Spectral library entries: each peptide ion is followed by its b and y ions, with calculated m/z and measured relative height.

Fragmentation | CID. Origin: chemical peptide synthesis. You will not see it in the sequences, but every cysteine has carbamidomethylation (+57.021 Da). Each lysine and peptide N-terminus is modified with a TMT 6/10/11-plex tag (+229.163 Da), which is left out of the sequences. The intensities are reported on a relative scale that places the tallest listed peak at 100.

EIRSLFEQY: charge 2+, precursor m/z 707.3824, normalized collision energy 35
(358.2186) 2 = b4^2,
(359.2128) 5 = b1,
(414.7607) 2 = b5^2,
(472.2969) 2 = b2,
(488.2949) 5 = b6^2,
(528.2797) 1 = y8^2,
(552.8162) 32 = b7^2,
(586.2507) 2 = y4,
(616.8455) 100 = b8^2,
(628.3979) 3 = b3,
(699.3348) 4 = y5,
(828.5141) 2 = b5,
(942.4680) 2 = y7,
(975.5825) 3 = b6,
(1055.5520) 7 = y8,
(1104.6251) 5 = b7,
(1232.6836) 2 = b8

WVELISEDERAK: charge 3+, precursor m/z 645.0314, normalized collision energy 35
(302.2106) 18 = y3^2,
(366.7319) 100 = y4^2,
(376.2757) 14 = y1,
(416.2495) 7 = b1,
(424.2454) 11 = y5^2,
(447.3128) 16 = y2,
(488.7667) 2 = y6^2,
(515.3179) 7 = b2,
(532.2827) 2 = y7^2,
(588.8247) 3 = y8^2,
(603.4139) 4 = y3,
(709.8881) 4 = y10^2,
(732.4565) 2 = y4,
(743.8906) 5 = b10^2,
(757.4446) 9 = b4,
(759.4222) 13 = y11^2,
(779.4092) 3 = b11^2,
(870.5287) 10 = b5,
(957.5607) 2 = b6,
(1063.5581) 2 = y7,
(1086.6033) 3 = b7,
(1201.6302) 32 = b8,
(1330.6729) 2 = b9

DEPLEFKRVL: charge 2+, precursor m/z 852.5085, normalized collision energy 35
(345.1971) 24 = b1,
(387.2714) 2 = y3,
(446.3025) 16 = y5^2,
(474.2397) 23 = b2,
(510.8238) 1 = y6^2,
(567.3658) 1 = y7^2,
(571.2925) 3 = b3,
(615.8922) 44 = y8^2,
(659.3764) 5 = b7^2,
(680.4135) 100 = y9^2,
(684.3766) 6 = b4,
(737.4269) 22 = b8^2,
(744.5293) 8 = y4,
(786.9611) 17 = b9^2,
(813.4192) 21 = b5,
(891.5977) 25 = y5,
(960.4876) 3 = b6,
(1020.6403) 6 = y6,
(1133.7244) 2 = y7,
(1230.7771) 43 = y8,
(1317.7455) 2 = b7,
(1359.8197) 18 = y9

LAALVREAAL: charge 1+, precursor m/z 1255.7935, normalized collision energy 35
(414.2914) 33 = b2,
(485.3285) 62 = b3,
(559.3198) 4 = y5,
(598.4125) 100 = b4,
(658.3882) 5 = y6,
(697.4810) 91 = b5,
(771.4723) 8 = y7,
(842.5094) 12 = y8,
(853.5821) 28 = b6,
(913.5466) 12 = y9,
(982.6247) 27 = b7,
(1053.6617) 19 = b8,
(1124.6989) 63 = b9

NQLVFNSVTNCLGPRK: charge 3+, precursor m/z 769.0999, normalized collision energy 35
(315.2184) 14 = y3^2,
(343.7292) 25 = y4^2,
(344.2131) 28 = b1,
(376.2757) 44 = y1,
(400.2712) 9 = y5^2,
(472.2717) 49 = b2,
(480.2865) 7 = y6^2,
(537.3080) 9 = y7^2,
(585.3558) 67 = b3,
(587.8318) 26 = y8^2,
(629.4296) 9 = y3,
(637.3660) 11 = y9^2,
(680.8821) 23 = y10^2,
(684.4242) 75 = b4,
(686.4510) 26 = y4,
(737.9035) 100 = y11^2,
(799.5352) 16 = y5,
(811.4377) 96 = y12^2,
(831.4926) 30 = b5,
(860.9719) 82 = y13^2,
(917.5140) 53 = y14^2,
(945.5355) 16 = b6,
(959.5658) 11 = y6,
(965.5120) 54 = b15^2,
(981.5433) 35 = y15^2,
(1032.5675) 12 = b7,
(1073.6088) 39 = y7,
(1131.6360) 12 = b8,
(1174.6564) 19 = y8,
(1232.6836) 4 = b9,
(1273.7249) 5 = y9,
(1346.7266) 4 = b10,
(1360.7568) 5 = y10,
(1474.7998) 5 = y11,
(1506.7572) 2 = b11,
(1621.8682) 7 = y12,
(1720.9366) 2 = y13

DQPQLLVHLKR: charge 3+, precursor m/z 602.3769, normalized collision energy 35
(175.1190) 7 = y1,
(323.2341) 2 = y3^2,
(345.1971) 51 = b1,
(391.7635) 12 = y4^2,
(441.2978) 12 = y5^2,
(473.2557) 90 = b2,
(497.8398) 7 = y6^2,
(532.3768) 12 = y2,
(554.3818) 15 = y7^2,
(570.3085) 24 = b3,
(580.8349) 71 = b8^2,
(618.4111) 10 = y8^2,
(637.3770) 10 = b9^2,
(645.4609) 17 = y3,
(666.9375) 100 = y9^2,
(698.3671) 29 = b4,
(730.9668) 100 = y10^2,
(782.5198) 29 = y4,
(811.4511) 37 = b5,
(816.0059) 49 = b10^2,
(881.5883) 12 = y5,
(924.5352) 27 = b6,
(994.6723) 10 = y6,
(1023.6036) 29 = b7,
(1107.7563) 5 = y7,
(1160.6625) 2 = b8,
(1273.7466) 2 = b9,
(1332.8677) 2 = y9

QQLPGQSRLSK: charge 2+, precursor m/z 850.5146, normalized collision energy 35
(358.2288) 19 = b1,
(376.2757) 5 = y1,
(463.3078) 5 = y2,
(486.2874) 52 = b2,
(551.3325) 9 = y8^2,
(562.8223) 6 = b8^2,
(576.3918) 6 = y3,
(599.3714) 50 = b3,
(607.8746) 6 = y9^2,
(619.3644) 2 = b9^2,
(662.8804) 8 = b10^2,
(671.9039) 17 = y10^2,
(696.4242) 2 = b4,
(732.4929) 2 = y4,
(753.4457) 3 = b5,
(819.5250) 10 = y5,
(881.5042) 4 = b6,
(947.5836) 2 = y6,
(968.5363) 2 = b7,
(1004.6050) 4 = y7,
(1101.6577) 100 = y8,
(1124.6373) 3 = b8,
(1214.7418) 18 = y9,
(1237.7214) 2 = b9,
(1324.7534) 6 = b10,
(1342.8004) 21 = y10

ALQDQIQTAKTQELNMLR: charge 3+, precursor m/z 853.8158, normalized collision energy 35
(301.2073) 14 = b1,
(388.2102) 2 = y6^2,
(414.2914) 12 = b2,
(419.2435) 4 = y3,
(502.7633) 1 = y8^2,
(533.2864) 9 = y4,
(542.3500) 15 = b3,
(646.3705) 26 = y5,
(657.3769) 78 = b4,
(681.3923) 11 = y9^2,
(716.9108) 12 = y10^2,
(767.4346) 25 = y11^2,
(775.4131) 17 = y6,
(778.4641) 17 = b10^2,
(785.4355) 33 = b5,
(828.9879) 20 = b11^2,
(831.4639) 30 = y12^2,
(888.0060) 6 = y13^2,
(893.0172) 20 = b12^2,
(898.5195) 16 = b6,
(903.4717) 10 = y7,
(952.0353) 100 = y14^2,
(957.5385) 41 = b13^2,
(1004.5193) 20 = y8,
(1009.5487) 19 = y15^2,
(1014.0805) 7 = b14^2,
(1026.5781) 11 = b7,
(1071.1019) 31 = b15^2,
(1073.5780) 23 = y16^2,
(1127.6259) 5 = b8,
(1130.1200) 12 = y17^2,
(1136.6222) 21 = b16^2,
(1193.1642) 21 = b17^2,
(1198.6630) 4 = b9,
(1361.7772) 5 = y9,
(1432.8143) 4 = y10,
(1533.8621) 5 = y11,
(1661.9207) 2 = y12

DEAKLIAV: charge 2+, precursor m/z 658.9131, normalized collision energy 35
(345.1971) 7 = b1,
(451.7710) 19 = b4^2,
(474.2397) 7 = b2,
(508.3130) 63 = b5^2,
(545.2769) 2 = b3,
(564.8551) 100 = b6^2,
(600.3737) 68 = b7^2,
(772.5494) 3 = y5,
(843.5865) 9 = y6,
(902.5347) 1 = b4,
(972.6291) 9 = y7,
(1015.6188) 2 = b5